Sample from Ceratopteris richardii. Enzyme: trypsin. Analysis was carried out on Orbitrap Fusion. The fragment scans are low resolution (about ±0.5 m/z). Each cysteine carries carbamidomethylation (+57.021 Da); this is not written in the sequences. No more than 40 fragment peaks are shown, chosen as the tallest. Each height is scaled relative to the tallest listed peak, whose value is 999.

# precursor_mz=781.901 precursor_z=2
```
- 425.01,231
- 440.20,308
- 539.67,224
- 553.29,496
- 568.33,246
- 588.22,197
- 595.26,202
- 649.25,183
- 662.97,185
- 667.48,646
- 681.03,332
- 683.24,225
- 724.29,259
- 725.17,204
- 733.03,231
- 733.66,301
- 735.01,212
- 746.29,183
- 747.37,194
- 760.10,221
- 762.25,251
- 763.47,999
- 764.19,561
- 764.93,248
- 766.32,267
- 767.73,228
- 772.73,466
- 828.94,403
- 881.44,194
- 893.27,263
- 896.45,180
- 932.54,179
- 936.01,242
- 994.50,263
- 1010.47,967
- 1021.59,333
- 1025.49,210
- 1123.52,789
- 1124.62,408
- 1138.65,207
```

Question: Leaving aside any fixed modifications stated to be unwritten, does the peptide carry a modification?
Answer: No, there is none to report.

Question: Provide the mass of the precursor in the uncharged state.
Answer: Neutral mass = 2 × (m/z − 1.00728) = 1561.787 Da.

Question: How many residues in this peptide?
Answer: It contains 13 residues.

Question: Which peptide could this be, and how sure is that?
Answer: DPNLLETLEIYDK - 99%

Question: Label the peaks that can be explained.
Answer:
* 667.48 = y5
* 881.44 = y7
* 1010.47 = y8
* 1123.52 = y9
* 724.29 = y12(2+)
* 440.20 = b4
* 553.29 = b5
* 896.45 = b8
* 1025.49 = b9
* 1138.65 = b10
* 649.25 = y5-H2O
* 766.32 = b7-NH3
* 772.73 = prec-H2O(2+)
* 1124.62 = y9 13C

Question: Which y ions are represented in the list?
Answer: y5, y7, y8, y9 and y12.

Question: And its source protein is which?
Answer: Peptidase M16C associated domain-containing protein (KP509_22G008200, A0A8T2S2I4), residues 958 to 970.